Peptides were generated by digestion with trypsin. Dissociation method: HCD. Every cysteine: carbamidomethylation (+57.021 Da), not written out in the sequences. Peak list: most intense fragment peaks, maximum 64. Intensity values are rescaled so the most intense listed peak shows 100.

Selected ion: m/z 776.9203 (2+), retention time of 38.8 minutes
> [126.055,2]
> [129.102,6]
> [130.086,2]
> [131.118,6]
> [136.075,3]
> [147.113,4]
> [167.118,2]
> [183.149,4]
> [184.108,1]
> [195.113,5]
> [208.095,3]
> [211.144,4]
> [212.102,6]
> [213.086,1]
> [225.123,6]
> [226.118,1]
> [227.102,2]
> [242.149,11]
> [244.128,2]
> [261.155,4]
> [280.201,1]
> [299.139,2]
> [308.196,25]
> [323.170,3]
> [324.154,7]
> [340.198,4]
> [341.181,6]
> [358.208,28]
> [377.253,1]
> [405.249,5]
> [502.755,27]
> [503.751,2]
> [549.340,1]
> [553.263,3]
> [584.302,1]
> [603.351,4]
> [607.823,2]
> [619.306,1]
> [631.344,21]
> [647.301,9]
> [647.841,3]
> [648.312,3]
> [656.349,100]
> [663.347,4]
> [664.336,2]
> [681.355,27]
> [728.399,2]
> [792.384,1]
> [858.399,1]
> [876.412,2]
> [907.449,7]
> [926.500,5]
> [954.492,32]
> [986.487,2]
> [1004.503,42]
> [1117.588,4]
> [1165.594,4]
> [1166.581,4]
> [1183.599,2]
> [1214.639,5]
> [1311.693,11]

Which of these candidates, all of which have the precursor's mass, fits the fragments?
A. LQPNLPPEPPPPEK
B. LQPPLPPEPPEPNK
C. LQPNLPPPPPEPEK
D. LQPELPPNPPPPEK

The answer is LQPPLPPEPPEPNK, option B. Matched b and y ions by option: 6 for A, 15 for B, 6 for C and 6 for D.

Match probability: 0.99
Peak identities: {"y1-H2O": 129.102, "y1-NH3": 130.086, "y1": 147.113, "internal PP-CO": 167.118, "internal PL-CO": 183.149, "internal PN-CO": 184.108, "internal PP": 195.113, "internal PL": 211.144, "internal PN": 212.102, "b2-NH3": 225.123, "internal QP": 226.118, "internal PE": 227.102, "b2": 242.149, "y2-NH3": 244.128, "y2": 261.155, "internal PPL": 308.196, "internal QPP": 323.170, "internal PPE": 324.154, "y3-H2O": 340.198, "y3-NH3": 341.181, "y3": 358.208, "internal PPLP": 405.249, "y9^2": 502.755, "b5": 549.340, "y5": 584.302, "y11^2": 607.823, "internal PPLPPE": 631.344, "internal PPEPPE": 647.301, "y12-NH3^2": 647.841, "y12^2": 656.349, "y6-H2O": 663.347, "y6": 681.355, "y7-H2O": 792.384, "y8": 907.449, "y9-H2O": 986.487, "y9": 1004.503, "y10": 1117.588, "y11": 1214.639, "y12": 1311.693}